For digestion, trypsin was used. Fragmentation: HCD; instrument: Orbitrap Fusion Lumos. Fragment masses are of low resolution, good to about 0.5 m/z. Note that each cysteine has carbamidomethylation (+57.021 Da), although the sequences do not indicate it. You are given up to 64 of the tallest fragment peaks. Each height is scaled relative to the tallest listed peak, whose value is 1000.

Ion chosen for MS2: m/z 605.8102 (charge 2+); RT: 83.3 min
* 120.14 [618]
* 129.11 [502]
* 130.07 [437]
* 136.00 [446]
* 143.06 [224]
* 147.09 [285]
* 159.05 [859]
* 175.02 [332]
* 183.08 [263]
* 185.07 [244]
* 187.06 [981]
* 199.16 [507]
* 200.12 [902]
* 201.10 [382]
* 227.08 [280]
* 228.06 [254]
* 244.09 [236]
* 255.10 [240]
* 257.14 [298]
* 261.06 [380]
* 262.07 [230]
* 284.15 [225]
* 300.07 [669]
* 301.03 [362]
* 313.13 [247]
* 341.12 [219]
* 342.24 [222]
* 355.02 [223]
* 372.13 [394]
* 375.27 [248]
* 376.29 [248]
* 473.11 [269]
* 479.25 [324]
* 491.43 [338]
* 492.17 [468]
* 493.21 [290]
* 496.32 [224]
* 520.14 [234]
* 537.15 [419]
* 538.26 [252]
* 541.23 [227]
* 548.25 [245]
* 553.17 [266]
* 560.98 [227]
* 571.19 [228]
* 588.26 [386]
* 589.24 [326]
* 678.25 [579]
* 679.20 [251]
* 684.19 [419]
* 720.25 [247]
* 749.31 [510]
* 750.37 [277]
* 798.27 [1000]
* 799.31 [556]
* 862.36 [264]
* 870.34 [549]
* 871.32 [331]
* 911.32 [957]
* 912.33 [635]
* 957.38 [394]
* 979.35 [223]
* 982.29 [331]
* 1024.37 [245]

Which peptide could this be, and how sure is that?
* DALLNFFENK (almost certain)

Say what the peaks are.
798.27 y6 | 187.06 b2 | 911.32 y7 | 159.05 a2 | 300.07 b3 | 912.33 y7 isotope | 120.14 immonium F | 799.31 y6 isotope | 537.15 y4 | 684.19 y5 | 261.06 y2 | 147.09 y1 | 1024.37 y8 | 548.25 y9++ | 244.09 y2-NH3 | 520.14 y4-NH3

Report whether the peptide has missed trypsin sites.
Missed cleavages: none.

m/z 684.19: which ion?
m/z 684.19 is y5: the last 5 residues (FFENK), charge 1+.

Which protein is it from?
Poly [ADP-ribose] polymerase (A0A913YFI5), residues 197 to 206; number of other genes with the same peptide: 1.